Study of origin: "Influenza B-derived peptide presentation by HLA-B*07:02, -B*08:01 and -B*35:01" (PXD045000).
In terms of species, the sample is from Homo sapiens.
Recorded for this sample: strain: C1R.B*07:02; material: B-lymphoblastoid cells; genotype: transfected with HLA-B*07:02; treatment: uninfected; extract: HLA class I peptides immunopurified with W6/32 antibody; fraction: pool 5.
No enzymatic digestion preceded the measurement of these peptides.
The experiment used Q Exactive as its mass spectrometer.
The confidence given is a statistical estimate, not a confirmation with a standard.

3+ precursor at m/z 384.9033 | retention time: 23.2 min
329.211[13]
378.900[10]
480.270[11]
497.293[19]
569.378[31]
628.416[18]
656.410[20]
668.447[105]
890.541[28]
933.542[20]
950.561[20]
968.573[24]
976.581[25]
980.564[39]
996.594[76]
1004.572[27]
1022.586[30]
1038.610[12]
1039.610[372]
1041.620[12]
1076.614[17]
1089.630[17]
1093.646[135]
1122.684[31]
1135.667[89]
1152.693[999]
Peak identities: 569.378 y5, 656.410 y6 +S, 996.594 y9 +PSR, 497.293 b4, 950.561 b8, 480.270 b4-NH3, 933.542 b8-NH3, 1004.572 b9-NH3, 378.900 precursor-H2O+++, 1152.693 precursor
Proposed peptide: RPSRSPLRAL, probability 90%
PTMs: none | Molecular formula: C49H89N19O13 | Calculated monoisotopic mass: 1151.6887 Da | Explained intensity: 56% | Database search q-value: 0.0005 | Species: Homo sapiens